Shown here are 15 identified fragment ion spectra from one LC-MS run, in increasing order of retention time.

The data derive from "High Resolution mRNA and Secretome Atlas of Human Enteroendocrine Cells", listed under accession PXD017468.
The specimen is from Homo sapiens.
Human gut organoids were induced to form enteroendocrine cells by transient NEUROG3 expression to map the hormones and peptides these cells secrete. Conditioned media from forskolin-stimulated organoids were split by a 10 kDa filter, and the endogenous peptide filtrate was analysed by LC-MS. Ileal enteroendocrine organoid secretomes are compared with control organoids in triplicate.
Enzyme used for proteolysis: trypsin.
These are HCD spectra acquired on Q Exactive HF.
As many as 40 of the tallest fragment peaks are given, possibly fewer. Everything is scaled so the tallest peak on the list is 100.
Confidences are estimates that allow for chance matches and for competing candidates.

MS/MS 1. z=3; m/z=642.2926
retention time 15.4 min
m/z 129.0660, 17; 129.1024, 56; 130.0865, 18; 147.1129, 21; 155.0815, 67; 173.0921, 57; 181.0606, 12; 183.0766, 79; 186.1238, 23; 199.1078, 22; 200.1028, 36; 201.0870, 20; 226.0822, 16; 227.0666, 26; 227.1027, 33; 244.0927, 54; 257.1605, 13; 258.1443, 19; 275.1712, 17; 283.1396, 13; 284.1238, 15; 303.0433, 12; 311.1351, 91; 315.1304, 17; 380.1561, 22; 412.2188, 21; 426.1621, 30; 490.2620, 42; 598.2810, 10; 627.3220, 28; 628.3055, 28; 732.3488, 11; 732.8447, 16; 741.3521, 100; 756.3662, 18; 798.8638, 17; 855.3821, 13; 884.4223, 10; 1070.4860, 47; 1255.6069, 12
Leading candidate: EAQDPEGKGEQEHSQQK
Estimated probability: 0.99
Peptide ends: one end was not made by the enzyme
Explained peaks: y(1)-18 129.1024; y(1)-17 130.0865; y(1) 147.1129; a(2) 173.0921; b(2)-18 183.0766; internal-GK 186.1238; internal-PE-28 199.1078; internal-AQ 200.1028; b(2) 201.0870; internal-PE 227.1027; internal-QD 244.0927; y(2)-18 257.1605; y(2)-17 258.1443; y(2) 275.1712; internal-PEG 284.1238; b(3)-18 311.1351; internal-AQD 315.1304; internal-PEGK 412.2188; b(4)-18 426.1621; y(4) 490.2620; internal-PEGKGE 598.2810; y(5) 627.3220; y(11)^2+ 628.3055; y(13)-18^2+ 732.3488; y(13)-17^2+ 732.8447; y(13)^2+ 741.3521; y(6) 756.3662; y(14)^2+ 798.8638; b(8) 855.3821; y(7) 884.4223; y(9) 1070.4860; y(11) 1255.6069

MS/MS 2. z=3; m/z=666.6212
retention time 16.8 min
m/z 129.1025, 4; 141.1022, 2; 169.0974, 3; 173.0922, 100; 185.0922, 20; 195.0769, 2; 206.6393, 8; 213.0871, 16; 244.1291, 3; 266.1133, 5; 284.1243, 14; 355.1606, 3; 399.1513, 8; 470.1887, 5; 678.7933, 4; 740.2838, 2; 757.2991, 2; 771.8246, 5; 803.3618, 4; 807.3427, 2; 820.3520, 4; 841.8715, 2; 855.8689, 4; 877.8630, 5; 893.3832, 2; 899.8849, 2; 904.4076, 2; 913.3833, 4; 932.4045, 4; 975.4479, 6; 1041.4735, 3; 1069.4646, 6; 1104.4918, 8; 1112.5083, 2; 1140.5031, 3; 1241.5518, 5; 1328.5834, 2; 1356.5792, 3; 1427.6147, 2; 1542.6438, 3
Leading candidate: DPADASEAHESSSRGEAGAPG
Estimated probability: 0.90
Peptide ends: one end was not made by the enzyme
Explained peaks: internal-PA-28 141.1022; internal-PA 169.0974; y(2) 173.0922; a(2) 185.0922; b(2)-18 195.0769; b(2) 213.0871; y(3) 244.1291; b(3)-18 266.1133; b(3) 284.1243; internal-PADA 355.1606; b(4) 399.1513; b(5) 470.1887; b(8) 757.2991; b(18)^2+ 877.8630; y(19)^2+ 893.3832; b(19)^2+ 913.3833; y(11) 975.4479; y(12) 1104.4918; y(13) 1241.5518

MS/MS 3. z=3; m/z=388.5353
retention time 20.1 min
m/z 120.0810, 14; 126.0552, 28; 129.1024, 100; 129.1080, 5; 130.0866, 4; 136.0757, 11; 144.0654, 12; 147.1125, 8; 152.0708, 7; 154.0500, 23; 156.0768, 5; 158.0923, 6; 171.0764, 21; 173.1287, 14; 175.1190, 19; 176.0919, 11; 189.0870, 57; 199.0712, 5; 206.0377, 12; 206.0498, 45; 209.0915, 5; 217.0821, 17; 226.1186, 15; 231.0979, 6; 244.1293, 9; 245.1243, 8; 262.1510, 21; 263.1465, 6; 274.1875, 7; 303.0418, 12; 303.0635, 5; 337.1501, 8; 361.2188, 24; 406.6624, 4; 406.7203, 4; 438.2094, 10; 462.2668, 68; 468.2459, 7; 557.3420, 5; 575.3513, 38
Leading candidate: SEEDKLTVSR
Estimated probability: 0.99
Peptide ends: one end was not made by the enzyme
Explained peaks: y(1)-17 158.0923; y(1) 175.1190; a(2) 189.0870; b(2)-18 199.0712; b(2) 217.0821; y(2)-17 245.1243; y(2) 262.1510; y(3) 361.2188; y(4) 462.2668; y(5)-18 557.3420; y(5) 575.3513

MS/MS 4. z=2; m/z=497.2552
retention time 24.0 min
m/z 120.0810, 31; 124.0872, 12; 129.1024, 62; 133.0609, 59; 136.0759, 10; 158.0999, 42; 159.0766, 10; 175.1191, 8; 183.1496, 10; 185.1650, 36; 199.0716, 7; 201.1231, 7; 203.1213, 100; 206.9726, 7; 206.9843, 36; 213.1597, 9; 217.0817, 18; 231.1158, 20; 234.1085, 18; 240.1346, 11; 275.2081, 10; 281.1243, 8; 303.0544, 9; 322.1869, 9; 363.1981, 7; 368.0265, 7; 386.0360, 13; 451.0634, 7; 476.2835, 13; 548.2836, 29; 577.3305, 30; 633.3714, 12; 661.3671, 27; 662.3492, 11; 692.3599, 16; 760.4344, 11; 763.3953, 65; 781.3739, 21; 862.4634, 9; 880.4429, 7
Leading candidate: MVADTISRT
Estimated probability: 0.99
Peptide ends: one end was not made by the enzyme
Explained peaks: a(2) 203.1213; b(2) 231.1158; y(3) 363.1981; y(4) 476.2835; y(5) 577.3305; y(6) 692.3599; y(7) 763.3953; y(8) 862.4634

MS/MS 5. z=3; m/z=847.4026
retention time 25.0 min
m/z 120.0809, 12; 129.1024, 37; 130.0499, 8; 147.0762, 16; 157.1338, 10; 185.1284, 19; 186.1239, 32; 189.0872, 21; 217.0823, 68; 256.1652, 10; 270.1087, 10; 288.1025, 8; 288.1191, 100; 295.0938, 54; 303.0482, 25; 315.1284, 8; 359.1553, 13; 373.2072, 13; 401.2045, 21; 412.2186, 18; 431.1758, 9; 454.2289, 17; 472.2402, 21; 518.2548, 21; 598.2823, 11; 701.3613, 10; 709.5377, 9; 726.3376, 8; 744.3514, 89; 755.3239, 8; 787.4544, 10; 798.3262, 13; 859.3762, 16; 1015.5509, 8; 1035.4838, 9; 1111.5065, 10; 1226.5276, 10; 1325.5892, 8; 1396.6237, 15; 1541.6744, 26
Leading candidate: SEALAVDGAGKPGAEEAQDPEGKGEQ
Estimated probability: 0.90
Peptide ends: one end was not made by the enzyme
Explained peaks: y(1)-17 130.0499; y(1) 147.0762; internal-AL-28 157.1338; internal-AL 185.1284; internal-GK 186.1239; a(2) 189.0872; b(2) 217.0823; internal-ALA 256.1652; b(3)-18 270.1087; b(3) 288.1191; y(3)-18 315.1284; a(4) 373.2072; b(4) 401.2045; internal-PEGK 412.2186; b(5)-18 454.2289; b(5) 472.2402; y(5) 518.2548; internal-PEGKGE 598.2823; y(7)-18 726.3376; y(7) 744.3514; y(8) 859.3762; y(15) 1541.6744

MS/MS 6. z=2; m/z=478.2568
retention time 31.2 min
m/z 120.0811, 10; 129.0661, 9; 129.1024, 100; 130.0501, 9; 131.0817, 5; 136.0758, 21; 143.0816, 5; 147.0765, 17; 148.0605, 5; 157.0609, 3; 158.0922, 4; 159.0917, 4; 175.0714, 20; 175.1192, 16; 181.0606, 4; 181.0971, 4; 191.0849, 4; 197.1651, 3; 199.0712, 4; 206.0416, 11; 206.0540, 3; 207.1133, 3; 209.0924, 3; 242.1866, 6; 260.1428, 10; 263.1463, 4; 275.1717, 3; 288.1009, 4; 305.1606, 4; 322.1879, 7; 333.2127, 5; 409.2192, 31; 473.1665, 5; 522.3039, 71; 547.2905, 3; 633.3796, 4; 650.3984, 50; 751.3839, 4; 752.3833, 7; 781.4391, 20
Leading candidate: SSMKLSFR
Estimated probability: 0.99
Peptide ends: one end was not made by the enzyme
Explained peaks: Imm-F 120.0811; a(2) 147.0765; b(2)-18 157.0609; y(1)-17 158.0922; b(2) 175.0714; y(1) 175.1192; b(4)-17^2+ 209.0924; internal-KL 242.1866; internal-MK 260.1428; b(3)-18 288.1009; y(2)-17 305.1606; y(2) 322.1879; y(3) 409.2192; y(4) 522.3039; b(5) 547.2905; y(5) 650.3984; y(6) 781.4391

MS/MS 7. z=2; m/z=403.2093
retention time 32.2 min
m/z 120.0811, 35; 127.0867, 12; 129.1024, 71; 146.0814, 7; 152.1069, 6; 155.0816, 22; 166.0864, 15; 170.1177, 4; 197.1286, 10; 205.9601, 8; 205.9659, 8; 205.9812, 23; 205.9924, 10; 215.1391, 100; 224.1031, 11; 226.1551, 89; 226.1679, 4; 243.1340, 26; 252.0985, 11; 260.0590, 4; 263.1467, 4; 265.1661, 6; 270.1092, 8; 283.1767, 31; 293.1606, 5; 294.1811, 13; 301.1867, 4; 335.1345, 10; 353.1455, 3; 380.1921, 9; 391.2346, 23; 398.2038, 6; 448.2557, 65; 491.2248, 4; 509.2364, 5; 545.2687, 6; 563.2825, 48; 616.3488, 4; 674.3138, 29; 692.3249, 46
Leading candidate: LEDGPKF
Estimated probability: 0.99
Peptide ends: one end was not made by the enzyme
Explained peaks: Imm-F 120.0811; internal-GP-28 127.0867; internal-GP 155.0816; y(1) 166.0864; a(2) 215.1391; internal-PK 226.1551; b(2) 243.1340; internal-DGP 270.1092; internal-GPK 283.1767; y(2) 294.1811; y(3) 391.2346; internal-DGPK 398.2038; y(4) 448.2557; y(5)-18 545.2687; y(5) 563.2825; y(6)-18 674.3138; y(6) 692.3249

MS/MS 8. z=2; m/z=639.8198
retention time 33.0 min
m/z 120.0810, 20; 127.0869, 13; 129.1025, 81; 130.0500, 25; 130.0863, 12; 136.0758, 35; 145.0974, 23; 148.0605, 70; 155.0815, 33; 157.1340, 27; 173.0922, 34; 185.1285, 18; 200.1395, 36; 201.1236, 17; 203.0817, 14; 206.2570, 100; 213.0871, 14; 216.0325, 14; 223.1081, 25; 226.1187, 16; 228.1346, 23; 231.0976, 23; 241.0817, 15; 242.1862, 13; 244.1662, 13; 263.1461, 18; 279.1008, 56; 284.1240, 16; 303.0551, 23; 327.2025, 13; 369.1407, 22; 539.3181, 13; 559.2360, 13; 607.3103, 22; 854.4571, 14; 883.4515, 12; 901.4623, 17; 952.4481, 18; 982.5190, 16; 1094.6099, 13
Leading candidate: ATEEQLKTVME
Estimated probability: 0.99
Peptide ends: one end was not made by the enzyme
Explained peaks: y(1)-18 130.0500; a(2) 145.0974; y(1) 148.0605; b(2)-18 155.0815; b(2) 173.0922; y(2) 279.1008; b(3)-18 284.1240; b(5) 559.2360; y(5) 607.3103; b(8)-18 883.4515; b(8) 901.4623; b(9)-18 982.5190

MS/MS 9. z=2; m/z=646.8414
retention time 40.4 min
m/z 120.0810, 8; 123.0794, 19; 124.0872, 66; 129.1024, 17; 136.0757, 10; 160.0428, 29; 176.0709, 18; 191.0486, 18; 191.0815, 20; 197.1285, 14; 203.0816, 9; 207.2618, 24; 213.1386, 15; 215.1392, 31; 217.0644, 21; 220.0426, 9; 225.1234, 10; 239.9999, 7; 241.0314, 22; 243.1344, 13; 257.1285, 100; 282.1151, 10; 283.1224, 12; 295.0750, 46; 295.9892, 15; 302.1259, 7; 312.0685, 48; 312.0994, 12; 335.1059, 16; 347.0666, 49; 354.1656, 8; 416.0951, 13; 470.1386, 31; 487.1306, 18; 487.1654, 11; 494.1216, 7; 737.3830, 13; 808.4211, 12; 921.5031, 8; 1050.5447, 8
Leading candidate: EIELAYEQVAK
Estimated probability: 0.90
Peptide ends: one end was not made by the enzyme
Explained peaks: y(1)-18 129.1024; Imm-Y 136.0757; a(2) 215.1392; b(2)-18 225.1234; b(2) 243.1344; b(3)-18 354.1656; y(6) 737.3830; y(7) 808.4211; y(8) 921.5031; y(9) 1050.5447

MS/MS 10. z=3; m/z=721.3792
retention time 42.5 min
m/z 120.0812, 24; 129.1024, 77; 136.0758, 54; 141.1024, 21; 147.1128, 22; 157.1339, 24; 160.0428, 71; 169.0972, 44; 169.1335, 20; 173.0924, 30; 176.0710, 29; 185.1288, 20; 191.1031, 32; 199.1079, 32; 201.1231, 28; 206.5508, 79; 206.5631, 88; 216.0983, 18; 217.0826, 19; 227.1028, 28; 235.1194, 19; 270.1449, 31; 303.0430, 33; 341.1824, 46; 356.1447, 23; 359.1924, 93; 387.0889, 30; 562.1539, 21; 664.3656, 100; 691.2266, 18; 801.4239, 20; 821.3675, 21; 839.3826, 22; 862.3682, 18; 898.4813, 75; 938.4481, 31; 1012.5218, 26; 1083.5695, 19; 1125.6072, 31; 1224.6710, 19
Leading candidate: VPEEEGPTVVLNPHPSLGYK
Estimated probability: 0.90
Peptide ends: one end was not made by the enzyme
Explained peaks: y(1)-18 129.1024; Imm-Y 136.0758; y(1) 147.1128; a(2) 169.1335; internal-PEE 356.1447; y(6) 664.3656; y(7) 801.4239; b(8)-18 821.3675; b(8) 839.3826; y(8) 898.4813; b(9) 938.4481; y(9) 1012.5218; y(10) 1125.6072; y(11) 1224.6710

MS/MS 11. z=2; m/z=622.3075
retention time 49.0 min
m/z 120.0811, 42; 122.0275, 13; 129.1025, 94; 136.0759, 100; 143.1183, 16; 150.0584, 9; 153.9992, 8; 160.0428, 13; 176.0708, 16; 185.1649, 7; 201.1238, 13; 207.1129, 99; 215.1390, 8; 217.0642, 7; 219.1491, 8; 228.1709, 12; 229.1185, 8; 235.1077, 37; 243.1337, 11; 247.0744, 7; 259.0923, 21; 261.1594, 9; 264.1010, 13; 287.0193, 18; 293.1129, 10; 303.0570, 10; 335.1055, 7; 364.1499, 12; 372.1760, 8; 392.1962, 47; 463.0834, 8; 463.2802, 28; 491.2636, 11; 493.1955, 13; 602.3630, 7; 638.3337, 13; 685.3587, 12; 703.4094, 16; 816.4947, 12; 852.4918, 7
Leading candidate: AYEEIFVKNM
Estimated probability: 0.99
Peptide ends: one end was not made by the enzyme
Explained peaks: Imm-F 120.0811; Imm-Y 136.0759; y(1) 150.0584; a(2) 207.1129; internal-EI-28 215.1390; internal-VK 228.1709; b(2) 235.1077; internal-EI 243.1337; y(2)-17 247.0744; internal-EE 259.0923; internal-IF 261.1594; y(2) 264.1010; internal-YE 293.1129; b(3) 364.1499; internal-EEI 372.1760; y(3) 392.1962; y(4) 491.2636; b(4) 493.1955; y(5) 638.3337

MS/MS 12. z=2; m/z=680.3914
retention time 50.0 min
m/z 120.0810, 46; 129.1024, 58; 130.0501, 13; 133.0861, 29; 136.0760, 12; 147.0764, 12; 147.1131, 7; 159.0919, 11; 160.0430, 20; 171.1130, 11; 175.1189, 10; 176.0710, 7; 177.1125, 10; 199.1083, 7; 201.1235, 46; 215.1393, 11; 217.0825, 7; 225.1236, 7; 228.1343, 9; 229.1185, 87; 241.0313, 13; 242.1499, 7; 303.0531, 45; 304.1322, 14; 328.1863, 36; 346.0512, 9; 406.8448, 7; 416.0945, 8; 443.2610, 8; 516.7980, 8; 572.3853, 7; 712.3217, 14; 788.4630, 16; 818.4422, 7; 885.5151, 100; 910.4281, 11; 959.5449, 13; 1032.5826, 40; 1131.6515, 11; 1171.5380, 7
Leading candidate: DLVFPSEIVGKR
Estimated probability: 0.90
Peptide ends: one end was not made by the enzyme
Explained peaks: Imm-F 120.0810; y(1) 175.1189; a(2) 201.1235; internal-SE 217.0825; b(2) 229.1185; b(3) 328.1863; y(8)^2+ 443.2610; y(9)^2+ 516.7980; y(5) 572.3853; y(7) 788.4630; y(8) 885.5151; y(9) 1032.5826; y(10) 1131.6515

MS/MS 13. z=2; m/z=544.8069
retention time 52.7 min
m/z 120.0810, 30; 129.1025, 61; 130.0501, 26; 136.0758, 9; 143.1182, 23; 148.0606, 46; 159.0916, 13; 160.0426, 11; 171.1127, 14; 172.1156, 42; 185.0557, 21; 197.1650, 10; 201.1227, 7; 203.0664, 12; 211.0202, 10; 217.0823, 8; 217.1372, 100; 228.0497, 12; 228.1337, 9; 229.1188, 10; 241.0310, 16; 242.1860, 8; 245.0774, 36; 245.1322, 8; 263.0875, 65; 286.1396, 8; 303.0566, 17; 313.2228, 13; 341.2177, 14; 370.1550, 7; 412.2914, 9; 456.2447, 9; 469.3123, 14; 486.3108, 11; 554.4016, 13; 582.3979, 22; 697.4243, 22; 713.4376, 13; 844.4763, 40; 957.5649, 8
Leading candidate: MIKLGLGIDE
Estimated probability: 0.99
Peptide ends: one end was not made by the enzyme
Explained peaks: y(1)-18 130.0501; internal-LG-28 143.1182; y(1) 148.0606; internal-LG 171.1127; internal-ID-28 201.1227; a(2) 217.1372; internal-GLG 228.1337; internal-ID 229.1188; internal-IK 242.1860; y(2)-18 245.0774; b(2) 245.1322; y(2) 263.0875; internal-GID 286.1396; internal-LGLG 341.2177; internal-IKLG 412.2914; b(4) 486.3108; b(7) 713.4376; y(8) 844.4763; y(9) 957.5649

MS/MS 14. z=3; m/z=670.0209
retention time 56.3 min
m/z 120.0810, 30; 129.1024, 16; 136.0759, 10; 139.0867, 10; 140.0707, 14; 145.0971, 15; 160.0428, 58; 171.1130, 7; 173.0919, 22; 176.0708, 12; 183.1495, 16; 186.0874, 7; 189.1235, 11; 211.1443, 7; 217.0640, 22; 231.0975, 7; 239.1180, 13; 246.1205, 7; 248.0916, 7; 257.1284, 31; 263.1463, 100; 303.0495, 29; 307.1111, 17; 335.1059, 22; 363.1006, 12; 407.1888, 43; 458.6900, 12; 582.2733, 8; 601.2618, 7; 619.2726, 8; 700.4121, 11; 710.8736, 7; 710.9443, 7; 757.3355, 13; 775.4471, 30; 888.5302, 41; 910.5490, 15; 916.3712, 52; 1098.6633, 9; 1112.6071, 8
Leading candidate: TATESFASDPILYRPVAVA
Estimated probability: 0.90
Peptide ends: one end was not made by the enzyme
Explained peaks: Imm-F 120.0810; Imm-Y 136.0759; a(2) 145.0971; y(2)-18 171.1130; b(2) 173.0919; y(2) 189.1235; b(6)-18 619.2726; y(7) 775.4471; y(8) 888.5302; y(10) 1098.6633

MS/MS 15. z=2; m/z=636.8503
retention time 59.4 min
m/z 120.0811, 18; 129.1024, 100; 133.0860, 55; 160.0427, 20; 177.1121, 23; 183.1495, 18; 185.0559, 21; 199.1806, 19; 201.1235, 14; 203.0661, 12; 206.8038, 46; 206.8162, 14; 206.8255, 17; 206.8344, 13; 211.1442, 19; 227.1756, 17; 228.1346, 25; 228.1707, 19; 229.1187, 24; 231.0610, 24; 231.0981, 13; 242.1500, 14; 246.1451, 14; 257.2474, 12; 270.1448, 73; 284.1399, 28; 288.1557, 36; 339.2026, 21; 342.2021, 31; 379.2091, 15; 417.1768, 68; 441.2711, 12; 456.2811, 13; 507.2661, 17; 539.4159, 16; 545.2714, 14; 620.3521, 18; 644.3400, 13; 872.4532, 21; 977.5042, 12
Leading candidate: SSILLDVKPWD
Estimated probability: 0.99
Peptide ends: one end was not made by the enzyme
Explained peaks: b(3)-18 270.1448; b(3) 288.1557; internal-LLD 342.2021; y(3) 417.1768; internal-LLDV 441.2711; internal-LDVK 456.2811; y(4) 545.2714; y(5) 644.3400; y(7) 872.4532